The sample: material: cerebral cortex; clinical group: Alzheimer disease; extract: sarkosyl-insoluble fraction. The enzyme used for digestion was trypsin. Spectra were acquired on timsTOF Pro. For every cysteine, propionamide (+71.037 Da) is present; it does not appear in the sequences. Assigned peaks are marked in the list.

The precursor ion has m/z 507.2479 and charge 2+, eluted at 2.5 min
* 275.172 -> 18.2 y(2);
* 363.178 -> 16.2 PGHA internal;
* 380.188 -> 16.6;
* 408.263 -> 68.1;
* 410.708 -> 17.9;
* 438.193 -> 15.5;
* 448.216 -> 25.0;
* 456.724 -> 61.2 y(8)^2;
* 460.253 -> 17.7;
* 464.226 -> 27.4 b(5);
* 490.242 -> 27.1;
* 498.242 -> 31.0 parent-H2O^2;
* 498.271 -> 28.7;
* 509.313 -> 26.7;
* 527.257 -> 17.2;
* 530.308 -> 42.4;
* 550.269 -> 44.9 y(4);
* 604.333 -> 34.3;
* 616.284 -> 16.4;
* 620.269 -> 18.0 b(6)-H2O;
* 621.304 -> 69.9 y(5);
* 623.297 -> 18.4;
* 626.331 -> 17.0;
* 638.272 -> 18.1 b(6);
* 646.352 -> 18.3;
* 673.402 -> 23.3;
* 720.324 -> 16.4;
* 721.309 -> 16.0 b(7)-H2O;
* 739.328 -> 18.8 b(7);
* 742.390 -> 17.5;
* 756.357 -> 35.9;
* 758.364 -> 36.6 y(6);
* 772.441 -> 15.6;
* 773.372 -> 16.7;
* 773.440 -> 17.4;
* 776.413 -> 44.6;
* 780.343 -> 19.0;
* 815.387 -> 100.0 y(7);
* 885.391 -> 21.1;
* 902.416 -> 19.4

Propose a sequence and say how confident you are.
1. TPGHACTQK 99%

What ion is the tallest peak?
Ion y(7) is the peak at m/z 815.387: the last 7 residues (GHACTQK), charge 1+.

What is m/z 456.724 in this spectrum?
The peak at m/z 456.724 is the ion y(8)^2, which here means the last 8 residues (PGHACTQK), charge 2+.

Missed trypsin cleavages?
No.